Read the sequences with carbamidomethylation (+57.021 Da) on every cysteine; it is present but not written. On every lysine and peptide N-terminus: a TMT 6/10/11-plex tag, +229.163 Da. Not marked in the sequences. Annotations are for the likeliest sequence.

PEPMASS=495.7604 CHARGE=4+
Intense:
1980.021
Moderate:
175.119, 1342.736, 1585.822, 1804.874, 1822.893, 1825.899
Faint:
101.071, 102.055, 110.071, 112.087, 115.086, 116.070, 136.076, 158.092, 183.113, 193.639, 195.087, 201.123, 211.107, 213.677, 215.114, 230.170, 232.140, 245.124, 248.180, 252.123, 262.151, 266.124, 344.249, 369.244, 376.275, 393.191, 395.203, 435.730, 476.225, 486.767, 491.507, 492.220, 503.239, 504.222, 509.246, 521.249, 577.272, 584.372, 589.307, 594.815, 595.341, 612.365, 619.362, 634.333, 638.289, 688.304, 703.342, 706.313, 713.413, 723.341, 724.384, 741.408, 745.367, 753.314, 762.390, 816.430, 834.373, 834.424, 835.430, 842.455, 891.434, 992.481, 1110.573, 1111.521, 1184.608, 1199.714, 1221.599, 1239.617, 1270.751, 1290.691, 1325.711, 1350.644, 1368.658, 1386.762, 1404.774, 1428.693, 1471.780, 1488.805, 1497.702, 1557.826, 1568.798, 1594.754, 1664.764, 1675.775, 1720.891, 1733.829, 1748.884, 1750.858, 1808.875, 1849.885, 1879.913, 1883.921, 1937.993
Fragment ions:
  175.119 y1
  232.140 y2
  395.203 y3
  509.246 y4
  638.289 y5
  753.314 y6
  1110.573 y7
  1239.617 y8
  1368.658 y9
  1497.702 y10
  1594.754 y11
  193.639 b1(2+)
  612.365 b3
  741.408 b4
  435.730 b5(2+)
  1342.736 b7
  1471.780 b8
  1585.822 b9
  1748.884 b10
  158.092 y1-17
  215.114 y2-17
  492.220 y4-17
  1221.599 y8-18
  1350.644 y9-18
  595.341 b3-17
  724.384 b4-17
  1325.711 b7-17
  1568.798 b9-17
  584.372 a3
  713.413 a4
  1557.826 a9
  1720.891 a10
  491.507 precursor-17(4+)
  1980.021 precursor
  102.055 Imm-E
  112.087 Imm-R-17
  136.076 Imm-Y
  230.170 whole tag
Best hit: RPEEEKDENYGR [0.99]
Mods: only the fixed ones
Elemental formula: C78[13C]8H136N22[15N]2O29
Calculated mass: 1979.0114 Da
Explained intensity: 54%
Bonds covered: 11 of 11
From protein: Sciellin (SCEL, O95171)
Location: 49-60
Neutral mass: 1979.012 Da
Residues whose order the peaks leave open: none

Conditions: Derived from Homo sapiens. Conditions of this sample: material: esophageal biopsy; multiplexed: Barrett's esophagus, paired adjacent normal and non-Barrett's control biopsies. Proteins were digested with trypsin. Recorded on Q Exactive HF-X. Note that fragments of known charge are reported as if singly charged.